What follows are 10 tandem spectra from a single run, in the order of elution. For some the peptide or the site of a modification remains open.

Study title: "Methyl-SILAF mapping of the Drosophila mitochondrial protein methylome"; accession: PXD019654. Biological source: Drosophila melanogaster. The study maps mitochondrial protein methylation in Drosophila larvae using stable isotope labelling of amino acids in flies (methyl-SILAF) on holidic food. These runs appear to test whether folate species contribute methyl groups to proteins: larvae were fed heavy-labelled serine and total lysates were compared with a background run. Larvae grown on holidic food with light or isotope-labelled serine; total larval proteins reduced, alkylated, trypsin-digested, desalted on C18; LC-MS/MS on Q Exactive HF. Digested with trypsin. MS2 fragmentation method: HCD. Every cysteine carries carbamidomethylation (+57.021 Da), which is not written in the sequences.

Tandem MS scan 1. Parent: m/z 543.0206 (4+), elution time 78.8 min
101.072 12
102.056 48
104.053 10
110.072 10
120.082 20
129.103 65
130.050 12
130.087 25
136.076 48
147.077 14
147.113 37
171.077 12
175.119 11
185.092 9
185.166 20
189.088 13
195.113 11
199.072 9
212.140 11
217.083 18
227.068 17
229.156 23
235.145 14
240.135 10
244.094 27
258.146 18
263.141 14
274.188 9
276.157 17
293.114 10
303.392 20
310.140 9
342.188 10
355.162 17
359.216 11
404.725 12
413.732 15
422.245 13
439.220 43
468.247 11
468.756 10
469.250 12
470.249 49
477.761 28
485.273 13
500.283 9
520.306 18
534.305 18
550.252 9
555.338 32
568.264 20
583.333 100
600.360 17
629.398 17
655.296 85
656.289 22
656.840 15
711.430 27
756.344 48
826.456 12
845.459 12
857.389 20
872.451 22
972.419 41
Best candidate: RANQIKDQIEDTTSEYEK via the M+1 peak
ID confidence: secure, 99%
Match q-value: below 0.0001
Fragment annotation: 101.072 (imm(Q)), 102.056 (imm(E)), 129.103 (y_1-H2O), 130.087 (y_1-NH3), 136.076 (imm(Y)), 147.113 (y_1), 171.077 (int(TS-H2O)), 189.088 (int(TS)), 199.072 (int(DT-H2O)), 217.083 (int(DT)), 244.094 (int(DQ)), 258.146 (y_2-H2O), 276.157 (y_2), 293.114 (int(EY)), 342.188 (b_3), 404.725 (b_7-H2O²⁺), 413.732 (b_7²⁺), 439.220 (y_3), 468.756 (b_8-H2O²⁺), 469.250 (b_8-NH3²⁺), 470.249 (b_4), 477.761 (b_8²⁺), 485.273 (int(QIKD)), 534.305 (b_9²⁺), 550.252 (y_4-H2O), 555.338 (a_5), 568.264 (y_4), 583.333 (b_5), 655.296 (y_5), 711.430 (b_6), 756.344 (y_6), 826.456 (b_7), 857.389 (y_7), 972.419 (y_8)

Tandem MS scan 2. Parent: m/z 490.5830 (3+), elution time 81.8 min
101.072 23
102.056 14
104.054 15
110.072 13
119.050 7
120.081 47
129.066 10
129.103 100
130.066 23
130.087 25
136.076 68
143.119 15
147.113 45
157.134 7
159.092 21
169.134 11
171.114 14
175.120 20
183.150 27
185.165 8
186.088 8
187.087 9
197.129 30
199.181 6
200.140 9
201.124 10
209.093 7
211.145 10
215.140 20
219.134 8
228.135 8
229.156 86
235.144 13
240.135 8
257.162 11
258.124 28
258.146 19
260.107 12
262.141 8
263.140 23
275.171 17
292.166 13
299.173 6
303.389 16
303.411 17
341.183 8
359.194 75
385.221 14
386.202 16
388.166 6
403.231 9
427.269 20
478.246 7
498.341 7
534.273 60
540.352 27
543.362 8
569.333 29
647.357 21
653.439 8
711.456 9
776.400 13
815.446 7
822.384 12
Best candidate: YKWSQEIMQQK via the M+1 peak
ID confidence: secure, 99%
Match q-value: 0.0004
Fragment annotation: 101.072 (imm(Q)), 102.056 (imm(E)), 104.054 (imm(M)), 129.103 (y_1-H2O), 130.087 (y_1-NH3), 136.076 (imm(Y)), 147.113 (y_1), 159.092 (imm(W)), 257.162 (y_2-H2O), 258.146 (y_2-NH3), 275.171 (y_2), 292.166 (b_2), 385.221 (y_3-H2O), 386.202 (y_3-NH3), 388.166 (int(MQQ)), 403.231 (y_3), 478.246 (b_3), 534.273 (y_4), 647.357 (y_5), 776.400 (y_6), 822.384 (b_6)

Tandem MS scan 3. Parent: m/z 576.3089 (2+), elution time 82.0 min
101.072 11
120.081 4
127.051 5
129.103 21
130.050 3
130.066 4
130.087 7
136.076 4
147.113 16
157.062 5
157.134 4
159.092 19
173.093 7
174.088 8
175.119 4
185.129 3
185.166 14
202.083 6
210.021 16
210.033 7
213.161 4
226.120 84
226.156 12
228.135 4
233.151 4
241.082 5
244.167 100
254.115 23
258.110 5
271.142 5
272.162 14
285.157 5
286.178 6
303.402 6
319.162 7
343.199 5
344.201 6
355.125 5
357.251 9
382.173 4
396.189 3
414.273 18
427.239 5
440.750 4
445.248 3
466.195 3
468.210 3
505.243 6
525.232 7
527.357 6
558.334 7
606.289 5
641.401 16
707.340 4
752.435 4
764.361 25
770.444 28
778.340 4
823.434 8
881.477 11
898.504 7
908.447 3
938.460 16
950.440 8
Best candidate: N[Ammonia-loss]GVQENLGLPK
ID confidence: favoured, 70%
Alternative assignments: none of these, outside chance, 30%
Fragment annotation: 101.072 (imm(Q)), 127.051 (a_2), 129.103 (y_1-H2O), 130.087 (y_1-NH3), 147.113 (y_1), 226.120 (a_3), 226.156 (y_2-H2O), 228.135 (int(VQ)), 244.167 (y_2), 254.115 (b_3), 258.110 (int(QE)), 285.157 (int(GVQ)), 357.251 (y_3), 382.173 (b_4), 414.273 (y_4), 440.750 (y_8-H2O²⁺), 527.357 (y_5), 641.401 (y_6), 752.435 (y_7-H2O), 770.444 (y_7), 778.340 (b_8-NH3), 881.477 (y_8-NH3), 898.504 (y_8), 908.447 (b_9)

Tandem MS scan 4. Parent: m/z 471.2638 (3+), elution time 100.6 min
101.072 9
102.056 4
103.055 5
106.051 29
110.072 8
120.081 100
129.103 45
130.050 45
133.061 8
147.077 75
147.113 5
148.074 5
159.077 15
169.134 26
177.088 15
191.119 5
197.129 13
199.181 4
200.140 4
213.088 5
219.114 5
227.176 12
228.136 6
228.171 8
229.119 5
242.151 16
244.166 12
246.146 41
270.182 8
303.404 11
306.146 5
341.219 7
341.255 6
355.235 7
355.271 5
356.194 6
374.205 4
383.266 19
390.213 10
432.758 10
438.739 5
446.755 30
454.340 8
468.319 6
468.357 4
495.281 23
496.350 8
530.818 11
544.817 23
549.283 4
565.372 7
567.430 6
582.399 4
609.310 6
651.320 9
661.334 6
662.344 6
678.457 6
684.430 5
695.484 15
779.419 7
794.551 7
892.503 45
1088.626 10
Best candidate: KGGTQHLGLPVFAS
ID confidence: secure, 99%
Mass error: +5.4 ppm
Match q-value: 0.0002
Fragment annotation: 101.072 (imm(Q)), 106.051 (y_1), 110.072 (imm(H)), 120.081 (imm(F)), 159.077 (y_2-H2O), 177.088 (y_2), 306.146 (y_3-H2O), 390.213 (b_8²⁺), 446.755 (b_9²⁺), 495.281 (b_10²⁺), 544.817 (b_11²⁺), 609.310 (b_6), 779.419 (b_8), 892.503 (b_9), 1088.626 (b_11)

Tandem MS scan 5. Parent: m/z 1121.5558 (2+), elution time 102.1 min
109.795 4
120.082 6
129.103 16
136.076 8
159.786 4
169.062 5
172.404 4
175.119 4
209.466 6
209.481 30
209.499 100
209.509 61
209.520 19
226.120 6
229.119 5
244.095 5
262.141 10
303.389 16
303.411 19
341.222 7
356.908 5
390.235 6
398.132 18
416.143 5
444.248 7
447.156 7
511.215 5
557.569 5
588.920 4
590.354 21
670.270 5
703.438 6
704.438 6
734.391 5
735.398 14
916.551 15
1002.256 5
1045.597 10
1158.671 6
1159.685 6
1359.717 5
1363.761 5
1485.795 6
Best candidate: EGNDLYNEM[Oxidation]IEGGVISLKDK via the M+2 peak
ID confidence: probable, 90%
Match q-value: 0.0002
Fragment annotation: 129.103 (y_1-H2O), 136.076 (imm(Y)), 169.062 (b_2-H2O), 244.095 (int(EGG)), 262.141 (y_2), 390.235 (y_3), 398.132 (b_4-H2O), 416.143 (b_4), 444.248 (int(SLKD)), 511.215 (b_5-H2O), 590.354 (y_5), 703.438 (y_6), 704.438 (y_6 isotope), 916.551 (y_9), 1045.597 (y_10), 1158.671 (y_11)

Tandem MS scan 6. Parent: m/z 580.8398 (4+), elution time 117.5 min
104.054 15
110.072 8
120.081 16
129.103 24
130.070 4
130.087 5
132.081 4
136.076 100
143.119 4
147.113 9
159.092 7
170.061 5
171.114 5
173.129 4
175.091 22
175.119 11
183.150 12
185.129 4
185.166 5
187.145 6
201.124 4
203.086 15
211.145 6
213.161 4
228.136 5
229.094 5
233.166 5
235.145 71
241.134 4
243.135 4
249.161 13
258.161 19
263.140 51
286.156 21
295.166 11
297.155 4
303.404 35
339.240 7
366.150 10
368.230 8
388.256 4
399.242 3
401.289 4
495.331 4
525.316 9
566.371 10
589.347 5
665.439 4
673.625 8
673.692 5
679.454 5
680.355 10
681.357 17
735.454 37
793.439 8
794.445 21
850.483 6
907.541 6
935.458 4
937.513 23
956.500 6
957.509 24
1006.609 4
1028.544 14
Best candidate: VYVPLKGVAIGNGLSDPLHQLK via the M+2 peak
ID confidence: probable, 85%
Alternative assignments: none of these, outside chance, 15%
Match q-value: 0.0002
Fragment annotation: 110.072 (imm(H)), 129.103 (y_1-H2O), 130.087 (y_1-NH3), 136.076 (imm(Y)), 143.119 (int(VA-CO)), 147.113 (y_1), 171.114 (int(VA)), 173.129 (int(LS-CO)), 183.150 (int(PL-CO)), 185.129 (int(AI)), 201.124 (int(LS)), 211.145 (int(PL)), 228.136 (int(GVA)), 229.094 (int(GNG)), 235.145 (a_2), 263.140 (b_2), 339.240 (int(PLK)), 368.230 (y_6²⁺), 388.256 (y_3), 495.331 (int(PLKGV)), 525.316 (y_4), 566.371 (int(PLKGVA)), 589.347 (int(PLHQL)), 735.454 (y_6), 850.483 (y_7), 937.513 (y_8)

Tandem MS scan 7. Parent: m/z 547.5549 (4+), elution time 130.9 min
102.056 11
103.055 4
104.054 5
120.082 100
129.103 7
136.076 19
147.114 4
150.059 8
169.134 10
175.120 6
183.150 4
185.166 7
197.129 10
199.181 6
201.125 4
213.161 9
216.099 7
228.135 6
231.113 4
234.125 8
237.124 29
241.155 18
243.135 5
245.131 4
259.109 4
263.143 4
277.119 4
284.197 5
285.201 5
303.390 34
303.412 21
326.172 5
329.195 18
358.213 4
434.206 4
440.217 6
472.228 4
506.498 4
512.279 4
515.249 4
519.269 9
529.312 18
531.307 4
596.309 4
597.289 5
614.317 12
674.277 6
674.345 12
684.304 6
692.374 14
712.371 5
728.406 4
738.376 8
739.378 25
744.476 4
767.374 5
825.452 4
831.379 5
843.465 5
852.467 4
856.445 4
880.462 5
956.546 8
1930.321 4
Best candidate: ELDKPFLLPVENVYSIPGR via the M+1 peak
ID confidence: probable, 90%
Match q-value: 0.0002
Fragment annotation: 102.056 (a_1), 120.082 (imm(F)), 136.076 (imm(Y)), 175.120 (y_1), 243.135 (b_2), 326.172 (int(PVE)), 329.195 (y_3), 358.213 (int(PFL)), 440.217 (int(PVEN)), 529.312 (y_5), 692.374 (y_6), 712.371 (b_6-H2O), 825.452 (b_7-H2O), 843.465 (b_7), 956.546 (b_8)

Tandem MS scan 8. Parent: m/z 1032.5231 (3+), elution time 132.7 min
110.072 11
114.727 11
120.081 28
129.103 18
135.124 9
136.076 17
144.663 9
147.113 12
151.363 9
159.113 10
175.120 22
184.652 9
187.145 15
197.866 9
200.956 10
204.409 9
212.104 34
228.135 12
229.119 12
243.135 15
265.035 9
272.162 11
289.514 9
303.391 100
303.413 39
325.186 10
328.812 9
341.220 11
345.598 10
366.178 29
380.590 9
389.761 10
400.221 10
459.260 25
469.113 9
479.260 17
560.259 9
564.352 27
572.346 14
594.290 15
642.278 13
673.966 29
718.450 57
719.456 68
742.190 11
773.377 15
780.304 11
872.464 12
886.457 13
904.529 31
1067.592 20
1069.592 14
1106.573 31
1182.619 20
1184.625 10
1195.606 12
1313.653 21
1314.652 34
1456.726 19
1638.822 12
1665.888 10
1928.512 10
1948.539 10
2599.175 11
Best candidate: LDHIDKETLENFPN[Deamidated]IMDYPKDYILR via the M+2 peak
ID confidence: favoured, 70%
Alternative assignments: LDHIDKETLENFPNIMDYPKDYILR via the M+3 peak, outside chance, 10%; LDHIDKETLEN[Deamidated]FPNIMDYPKDYILR via the M+2 peak, outside chance, 5%
The extra dalton could be deamidation or an isotope peak.
Fragment annotation under the best match: 110.072 (imm(H)), 120.081 (imm(F)), 136.076 (imm(Y)), 175.120 (y_1), 229.119 (b_2), 366.178 (b_3), 479.260 (b_4), 564.352 (y_4), 594.290 (b_5), 904.529 (y_7), 1067.592 (y_8), 1182.619 (y_9), 1313.653 (y_10), 1314.652 (y_10 isotope), 1638.822 (y_13)

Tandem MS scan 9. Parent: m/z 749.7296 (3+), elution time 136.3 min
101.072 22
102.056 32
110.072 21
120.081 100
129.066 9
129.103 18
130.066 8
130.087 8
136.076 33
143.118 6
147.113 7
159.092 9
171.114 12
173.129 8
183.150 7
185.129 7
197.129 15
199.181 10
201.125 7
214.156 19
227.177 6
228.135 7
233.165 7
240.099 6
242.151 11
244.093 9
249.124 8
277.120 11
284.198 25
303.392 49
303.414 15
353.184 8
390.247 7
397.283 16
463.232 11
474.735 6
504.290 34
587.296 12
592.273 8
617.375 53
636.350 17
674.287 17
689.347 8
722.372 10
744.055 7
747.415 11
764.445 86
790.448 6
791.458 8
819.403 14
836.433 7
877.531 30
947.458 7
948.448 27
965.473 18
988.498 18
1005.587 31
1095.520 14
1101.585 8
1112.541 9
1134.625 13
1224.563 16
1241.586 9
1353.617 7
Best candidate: QLEHTLNEFEQLFLNSRK via the M+1 peak
ID confidence: secure, 99%
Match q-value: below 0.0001
Fragment annotation: 101.072 (a_1), 102.056 (imm(E)), 110.072 (imm(H)), 120.081 (imm(F)), 129.103 (y_1-H2O), 130.087 (y_1-NH3), 147.113 (y_1), 214.156 (a_2), 228.135 (int(LN)), 242.151 (b_2), 244.093 (int(NE)), 249.124 (int(EF-CO)), 277.120 (int(EF)), 353.184 (b_3-H2O), 390.247 (y_3), 504.290 (y_4), 592.273 (b_5-NH3), 617.375 (y_5), 747.415 (y_6-NH3), 764.445 (y_6), 819.403 (b_7-NH3), 836.433 (b_7), 877.531 (y_7), 947.458 (b_8-H2O), 948.448 (b_8-NH3), 965.473 (b_8), 1005.587 (y_8), 1095.520 (b_9-NH3), 1112.541 (b_9), 1134.625 (y_9), 1224.563 (b_10-NH3), 1241.586 (b_10)

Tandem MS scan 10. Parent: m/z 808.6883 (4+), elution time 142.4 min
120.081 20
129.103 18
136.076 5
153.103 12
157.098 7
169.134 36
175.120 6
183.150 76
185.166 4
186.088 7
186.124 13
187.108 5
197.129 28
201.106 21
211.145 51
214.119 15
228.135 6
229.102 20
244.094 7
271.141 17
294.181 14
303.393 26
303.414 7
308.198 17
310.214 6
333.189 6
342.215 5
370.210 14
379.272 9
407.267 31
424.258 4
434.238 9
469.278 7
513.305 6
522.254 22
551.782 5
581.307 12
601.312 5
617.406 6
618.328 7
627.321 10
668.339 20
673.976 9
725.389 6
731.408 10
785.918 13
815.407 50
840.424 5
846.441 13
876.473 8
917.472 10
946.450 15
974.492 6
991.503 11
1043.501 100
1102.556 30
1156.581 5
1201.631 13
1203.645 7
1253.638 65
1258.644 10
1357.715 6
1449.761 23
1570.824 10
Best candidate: KFVNEIDAGQVGVNVPIPVPLPMFSFTGTR via the M+2 peak
ID confidence: secure, 99%
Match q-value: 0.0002
Fragment annotation: 120.081 (imm(F)), 129.103 (int(VG-CO)), 157.098 (int(VG)), 169.134 (int(VP-CO)), 175.120 (y_1), 183.150 (int(PI-CO)), 186.088 (int(GQ)), 186.124 (int(VN-CO)), 197.129 (int(VP)), 201.106 (int(PM-CO)), 211.145 (int(PI)), 214.119 (int(VN)), 228.135 (int(QV)), 229.102 (int(PM)), 244.094 (int(NE)), 271.141 (int(GVN)), 294.181 (int(PVP)), 308.198 (int(PIP)), 310.214 (int(VPI)), 333.189 (y_3), 370.210 (int(VGVN)), 407.267 (int(VPIP)), 424.258 (int(NVPI)), 434.238 (y_4), 522.254 (y_9²⁺), 551.782 (b_10²⁺), 581.307 (y_5), 601.312 (b_11²⁺), 617.406 (int(PIPVPL)), 618.328 (b_5), 627.321 (y_11²⁺), 668.339 (y_6), 725.389 (y_13²⁺), 731.408 (b_6), 785.918 (b_15²⁺), 815.407 (y_7), 846.441 (b_7), 917.472 (b_8), 946.450 (y_8), 974.492 (b_9), 1043.501 (y_9), 1102.556 (b_10), 1156.581 (y_10), 1201.631 (b_11), 1253.638 (y_11), 1258.644 (b_12), 1357.715 (b_13), 1449.761 (y_13), 1570.824 (b_15)